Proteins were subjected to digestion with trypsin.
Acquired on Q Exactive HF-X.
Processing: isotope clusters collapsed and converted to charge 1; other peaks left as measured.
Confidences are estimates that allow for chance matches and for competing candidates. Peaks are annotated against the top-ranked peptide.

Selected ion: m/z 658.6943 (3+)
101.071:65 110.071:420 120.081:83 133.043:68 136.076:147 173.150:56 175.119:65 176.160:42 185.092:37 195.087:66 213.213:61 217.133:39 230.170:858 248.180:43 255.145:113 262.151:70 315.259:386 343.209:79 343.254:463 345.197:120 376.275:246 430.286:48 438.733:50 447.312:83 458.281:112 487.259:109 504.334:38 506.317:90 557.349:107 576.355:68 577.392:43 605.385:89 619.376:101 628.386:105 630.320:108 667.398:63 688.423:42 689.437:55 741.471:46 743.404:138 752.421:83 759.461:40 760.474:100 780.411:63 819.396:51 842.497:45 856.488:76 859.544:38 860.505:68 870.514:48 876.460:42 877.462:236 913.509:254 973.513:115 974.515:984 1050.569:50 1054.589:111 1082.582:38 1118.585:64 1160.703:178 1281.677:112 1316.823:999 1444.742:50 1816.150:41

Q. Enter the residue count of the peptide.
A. Its length is 16 residues.

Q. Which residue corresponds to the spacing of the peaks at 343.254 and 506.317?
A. The residue mass of tyrosine (Y) is 163.063, which matches the gap of 163.063.

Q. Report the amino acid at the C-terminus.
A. Arginine (R)

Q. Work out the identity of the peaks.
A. 175.119 is y1 +R; 343.209 is y3 +AP; 630.320 is y6 +SAE; 743.404 is y7 +L; 856.488 is y8 +I; 913.509 is y9 +G; 1050.569 is y10 +H; 343.254 is b1 +(tmt)-I; 506.317 is b2 +Y; 605.385 is b3 +V; 752.421 is b4 +M(ox); 1118.585 is b8; 255.145 is y2-NH3; 688.423 is b4-CH4SO; 759.461 is b5-CH4SO; 860.505 is b6-CH4SO; 1054.589 is b8-CH4SO; 315.259 is a1; 577.392 is a3; 110.071 is imm(H); 136.076 is imm(Y); 230.170 is tag ion

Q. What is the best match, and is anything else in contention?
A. (tmt)-IYVM(ox)ATHGILSAEAPR (firm, 99%)

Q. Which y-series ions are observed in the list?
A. y1, y3, y6, y7, y8, y9 and y10.